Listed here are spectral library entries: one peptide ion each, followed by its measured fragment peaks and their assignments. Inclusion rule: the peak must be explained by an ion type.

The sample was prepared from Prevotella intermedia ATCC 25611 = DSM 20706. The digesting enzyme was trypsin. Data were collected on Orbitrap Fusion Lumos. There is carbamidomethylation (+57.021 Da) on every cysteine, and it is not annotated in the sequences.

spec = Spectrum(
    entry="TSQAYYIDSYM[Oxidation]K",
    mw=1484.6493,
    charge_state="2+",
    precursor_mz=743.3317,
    ions=[(101.071, 100, "imm(Q)"), (129.102, 25, "y1-H2O"), (136.075, 79, "imm(Y)"), (171.076, 31, "b2-H2O"), (299.135, 27, "b3-H2O"), (317.146, 43, "b3"), (544.244, 37, "y4"), (640.288, 36, "y10-H2O^2"), (659.272, 28, "y5"), (772.353, 51, "y6"), (871.417, 54, "y7-CH4SO"), (935.421, 64, "y7"), (1034.488, 45, "y8-CH4SO"), (1098.480, 39, "y8"), (1105.522, 30, "y9-CH4SO"), (1169.517, 50, "y9")]
)
ID confidence: 99%

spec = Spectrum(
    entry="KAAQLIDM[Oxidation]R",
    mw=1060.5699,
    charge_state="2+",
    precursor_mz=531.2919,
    ions=[(84.081, 71, "imm(K-NH3)"), (86.097, 10, "imm(L/I)"), (101.071, 5, "imm(Q)"), (101.108, 17, "a1"), (158.094, 3, "y1-NH3"), (175.120, 13, "y1"), (182.130, 9, "b2-H2O"), (183.114, 12, "b2-NH3"), (200.141, 16, "b2"), (253.168, 8, "b3-H2O"), (254.152, 4, "b3-NH3"), (258.158, 90, "y2-CH4SO"), (271.142, 8, "int(AAQ)"), (271.178, 11, "b3"), (313.190, 6, "int(AQL)"), (322.157, 85, "y2"), (373.186, 7, "y3-CH4SO"), (382.212, 13, "b4-NH3"), (384.228, 4, "int(AAQL)"), (387.206, 3, "y6-H2O^2"), (399.238, 3, "b4"), (420.158, 3, "y3-NH3"), (437.185, 10, "y3"), (484.329, 8, "a5"), (486.272, 16, "y4-CH4SO"), (495.297, 5, "b5-NH3"), (499.297, 100, "precursor-CH4SO^2"), (512.323, 9, "b5"), (522.784, 13, "precursor-NH3^2"), (550.270, 21, "y4"), (597.414, 5, "a6"), (599.357, 25, "y5-CH4SO"), (608.381, 3, "b6-NH3"), (625.409, 6, "b6"), (663.355, 27, "y5"), (712.442, 5, "a7"), (723.411, 5, "b7-NH3"), (727.416, 20, "y6-CH4SO"), (740.437, 53, "b7"), (774.390, 6, "y6-NH3"), (791.415, 12, "y6"), (798.454, 59, "y7-CH4SO"), (862.452, 43, "y7"), (869.491, 66, "y8-CH4SO"), (933.490, 37, "y8")]
)
ID confidence: 99%

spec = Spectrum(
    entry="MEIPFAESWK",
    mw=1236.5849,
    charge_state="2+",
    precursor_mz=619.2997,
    ions=[(86.096, 12, "imm(L/I)"), (102.055, 1, "imm(E)"), (104.052, 11, "imm(M)"), (120.080, 4, "imm(F)"), (129.102, 5, "y1-H2O"), (130.086, 1, "y1-NH3"), (147.113, 5, "y1"), (159.092, 2, "imm(W)"), (183.149, 2, "int(IP-CO)"), (211.144, 2, "int(IP)"), (215.139, 1, "int(EI-CO)"), (217.133, 8, "int(PF-CO)"), (219.113, 2, "int(FA)"), (233.095, 45, "a2"), (243.080, 1, "b2-H2O"), (243.134, 1, "int(EI)"), (245.128, 8, "int(PF)"), (261.090, 100, "b2"), (274.119, 1, "int(SW)"), (288.120, 1, "int(AES)"), (316.166, 8, "y2-NH3"), (333.192, 5, "y2"), (348.156, 1, "int(FAE)"), (374.174, 5, "b3"), (420.224, 11, "y3"), (432.716, 19, "y7^2"), (445.208, 8, "int(PFAE)"), (489.259, 2, "y8^2"), (531.257, 2, "y4-H2O"), (532.241, 7, "y4-NH3"), (549.267, 6, "y4"), (718.320, 2, "int(PFAESW)"), (767.372, 13, "y6"), (846.415, 3, "y7-H2O"), (864.424, 69, "y7"), (977.508, 8, "y8"), (1088.538, 1, "y9-H2O"), (1106.549, 2, "y9")]
)
ID confidence: 99%